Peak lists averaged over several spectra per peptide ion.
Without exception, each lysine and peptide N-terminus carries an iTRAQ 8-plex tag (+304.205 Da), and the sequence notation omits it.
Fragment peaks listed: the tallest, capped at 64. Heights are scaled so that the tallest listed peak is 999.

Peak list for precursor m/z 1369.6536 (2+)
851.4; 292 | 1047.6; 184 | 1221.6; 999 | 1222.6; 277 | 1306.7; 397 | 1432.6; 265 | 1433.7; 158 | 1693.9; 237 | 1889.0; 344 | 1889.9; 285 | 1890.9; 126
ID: SWQPQDFLPDPASDGFEDQVR
Est. probability: 60%
Marked peaks:
1306.7 b8
1432.6 y13
1433.7 y13 13C
1889.0 b14
1889.9 b14 13C

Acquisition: Species sampled: Arabidopsis thaliana. Fragmentation used: CID. Fragment tolerance: 0.5 m/z.